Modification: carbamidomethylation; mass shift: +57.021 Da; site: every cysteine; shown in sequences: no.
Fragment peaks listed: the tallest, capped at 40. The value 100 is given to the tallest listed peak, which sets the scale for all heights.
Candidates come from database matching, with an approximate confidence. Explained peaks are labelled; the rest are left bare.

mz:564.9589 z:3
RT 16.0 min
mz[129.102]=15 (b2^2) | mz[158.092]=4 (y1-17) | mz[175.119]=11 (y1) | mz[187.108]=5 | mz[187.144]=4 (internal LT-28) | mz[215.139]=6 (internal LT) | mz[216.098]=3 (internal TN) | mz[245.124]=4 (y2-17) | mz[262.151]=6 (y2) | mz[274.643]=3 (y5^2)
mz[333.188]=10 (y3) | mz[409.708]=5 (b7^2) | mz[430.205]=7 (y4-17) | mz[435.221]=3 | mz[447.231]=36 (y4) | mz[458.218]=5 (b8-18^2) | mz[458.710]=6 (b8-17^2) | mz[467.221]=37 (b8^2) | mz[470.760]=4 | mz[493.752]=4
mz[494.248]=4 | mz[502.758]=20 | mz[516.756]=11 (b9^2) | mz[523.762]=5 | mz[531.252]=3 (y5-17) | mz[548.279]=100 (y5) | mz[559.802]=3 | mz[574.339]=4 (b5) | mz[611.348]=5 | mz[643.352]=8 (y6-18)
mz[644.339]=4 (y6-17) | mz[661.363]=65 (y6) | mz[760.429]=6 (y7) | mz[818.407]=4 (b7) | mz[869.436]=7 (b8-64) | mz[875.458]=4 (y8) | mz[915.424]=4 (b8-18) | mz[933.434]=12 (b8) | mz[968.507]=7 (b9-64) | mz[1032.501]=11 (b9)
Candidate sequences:
  KKM(+15.99)GLEDDVLTNASR: 0.99
Elemental formula: C69H121N21O26S
Theoretical neutral mass: 1691.8512 Da
Mass error: +2.1 ppm
Matched intensity: 88%
Backbone bonds with an ion: 10 of 14
From protein: CheW-like protein (cheW_2, C7GBT3)
Location: 70-84
Residues the ladder does not order: M3-L5, E6-D7

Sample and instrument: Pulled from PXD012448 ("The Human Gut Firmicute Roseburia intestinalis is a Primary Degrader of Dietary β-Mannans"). The sample material stems from Roseburia intestinalis L1-82. The study asks how the gut Firmicute Roseburia intestinalis degrades dietary β-mannans. Cultures grown on YCFA with glucose or acetylated galactoglucomannan (AcGGM) as sole carbon source were compared by label-free proteomics of gel-fractionated proteins. Peptides were produced with trypsin as the protease. Fragmentation by HCD; spectra measured on Q Exactive.